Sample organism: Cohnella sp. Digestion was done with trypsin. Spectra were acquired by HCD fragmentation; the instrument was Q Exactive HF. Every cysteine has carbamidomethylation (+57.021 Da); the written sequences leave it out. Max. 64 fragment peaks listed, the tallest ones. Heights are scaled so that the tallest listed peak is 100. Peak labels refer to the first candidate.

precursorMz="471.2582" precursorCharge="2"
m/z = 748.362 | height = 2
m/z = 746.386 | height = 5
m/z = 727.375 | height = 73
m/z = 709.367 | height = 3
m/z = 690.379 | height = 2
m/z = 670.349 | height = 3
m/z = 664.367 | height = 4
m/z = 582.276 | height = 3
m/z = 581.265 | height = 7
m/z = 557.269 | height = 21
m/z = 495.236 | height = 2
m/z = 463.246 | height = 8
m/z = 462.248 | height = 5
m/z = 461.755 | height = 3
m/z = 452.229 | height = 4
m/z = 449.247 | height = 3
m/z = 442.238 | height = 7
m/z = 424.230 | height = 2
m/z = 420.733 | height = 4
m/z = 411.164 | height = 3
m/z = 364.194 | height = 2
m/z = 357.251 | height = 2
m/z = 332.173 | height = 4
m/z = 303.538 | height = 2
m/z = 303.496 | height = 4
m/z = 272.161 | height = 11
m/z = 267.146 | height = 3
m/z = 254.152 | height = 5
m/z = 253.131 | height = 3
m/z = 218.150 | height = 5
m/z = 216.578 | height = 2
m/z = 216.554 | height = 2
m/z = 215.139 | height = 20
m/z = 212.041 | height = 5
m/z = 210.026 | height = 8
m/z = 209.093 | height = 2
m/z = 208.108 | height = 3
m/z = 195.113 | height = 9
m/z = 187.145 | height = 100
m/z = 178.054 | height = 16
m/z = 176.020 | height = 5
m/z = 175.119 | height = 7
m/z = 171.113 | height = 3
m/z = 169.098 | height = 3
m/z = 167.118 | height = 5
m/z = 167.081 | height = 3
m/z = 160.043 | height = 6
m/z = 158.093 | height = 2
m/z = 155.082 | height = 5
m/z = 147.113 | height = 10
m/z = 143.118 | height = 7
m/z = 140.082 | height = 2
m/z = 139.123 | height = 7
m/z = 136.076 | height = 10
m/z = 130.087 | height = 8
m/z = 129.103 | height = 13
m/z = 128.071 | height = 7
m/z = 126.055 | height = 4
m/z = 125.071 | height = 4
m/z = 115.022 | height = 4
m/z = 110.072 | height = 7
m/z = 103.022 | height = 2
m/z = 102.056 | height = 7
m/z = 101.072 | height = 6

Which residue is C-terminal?
That is lysine (K).

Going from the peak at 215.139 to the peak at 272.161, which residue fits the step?
The peaks are 57.022 apart, matching glycine (G) with residue mass 57.021.

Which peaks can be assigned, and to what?
147.113: y1+ +K, 557.269: y5+, 670.349: y6+ +I, 727.375: y7+ +G, 364.194: y7++, 420.733: y8++ +L, 215.139: b2+ +TL, 272.161: b3+ +G, 129.103: y1-H2O+, 130.087: y1-NH3+, 452.229: y4-H2O+, 709.367: y7-H2O+, 254.152: b3-H2O+, 187.145: a2+, 462.248: precursor-H2O++, 143.118: internal-LG-CO, 171.113: internal-LG, 411.164: internal-SGHE, 102.056: imm. E, 110.072: imm. H

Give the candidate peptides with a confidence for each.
{"TLGISGHEK": "99%"}

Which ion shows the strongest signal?
Peak at m/z 187.145, assigned a2+: the first 2 residues (TL), charge 1+, minus CO.

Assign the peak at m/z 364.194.
It is y7++ at m/z 364.194: the last 7 residues (GISGHEK), charge 2+.

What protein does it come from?
Aconitate hydratase (acnA, A0ABT6TQS6, Cohnella hashimotonis), residues 834 to 842.

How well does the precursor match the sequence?
Using the theoretical m/z of 471.2562, one obtains an error of +4.3 ppm.